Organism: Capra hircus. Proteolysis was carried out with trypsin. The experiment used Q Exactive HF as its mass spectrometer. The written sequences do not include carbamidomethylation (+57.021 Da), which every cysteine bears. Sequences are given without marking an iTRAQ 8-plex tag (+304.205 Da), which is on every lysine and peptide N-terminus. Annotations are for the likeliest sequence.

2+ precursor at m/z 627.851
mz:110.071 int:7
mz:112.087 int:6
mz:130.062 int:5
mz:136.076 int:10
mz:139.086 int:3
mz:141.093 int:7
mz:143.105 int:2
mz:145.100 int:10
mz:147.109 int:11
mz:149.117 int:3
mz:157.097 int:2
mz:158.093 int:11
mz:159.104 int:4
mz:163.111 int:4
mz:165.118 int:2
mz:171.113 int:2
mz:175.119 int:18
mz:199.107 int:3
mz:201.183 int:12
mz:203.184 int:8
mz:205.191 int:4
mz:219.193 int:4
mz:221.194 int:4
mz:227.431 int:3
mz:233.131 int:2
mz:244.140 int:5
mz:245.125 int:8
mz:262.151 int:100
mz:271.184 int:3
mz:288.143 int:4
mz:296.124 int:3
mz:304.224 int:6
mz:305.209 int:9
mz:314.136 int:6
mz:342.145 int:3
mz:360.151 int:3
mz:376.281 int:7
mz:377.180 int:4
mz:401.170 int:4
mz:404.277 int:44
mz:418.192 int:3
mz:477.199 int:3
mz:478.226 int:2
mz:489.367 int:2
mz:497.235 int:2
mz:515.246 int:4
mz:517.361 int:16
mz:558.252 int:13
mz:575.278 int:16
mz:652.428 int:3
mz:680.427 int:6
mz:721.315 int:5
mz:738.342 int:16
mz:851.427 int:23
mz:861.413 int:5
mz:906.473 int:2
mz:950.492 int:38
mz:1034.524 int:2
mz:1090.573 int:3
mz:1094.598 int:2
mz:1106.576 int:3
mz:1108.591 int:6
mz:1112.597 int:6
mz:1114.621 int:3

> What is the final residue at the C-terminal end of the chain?
Arginine [R].

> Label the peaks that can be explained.
y(1) at 175.119, y(2) at 262.151, y(3) at 377.180, y(4) at 478.226, y(5) at 575.278, y(5)²⁺ at 288.143, y(6) at 738.342, y(7) at 851.427, b(1) at 404.277, b(2) at 517.361, b(3) at 680.427, y(1)-NH3 at 158.093, y(2)-H2O at 244.140, y(2)-NH3 at 245.125, y(3)-NH3 at 360.151, y(5)-NH3 at 558.252, y(6)-NH3 at 721.315, a(2) at 489.367, a(3) at 652.428, internal PT-CO at 171.113, internal PT at 199.107, internal PTD-H2O at 296.124, internal PTD at 314.136, internal PTDS at 401.170, internal YPTD at 477.199, R-NH3 immonium at 112.087, Y immonium at 136.076

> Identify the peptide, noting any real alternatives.
VIYPTDSR (99%)

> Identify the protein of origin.
Choline transporter-like protein (A0A8C2NMN7), residues 63 to 70 (shared; other genes: 3).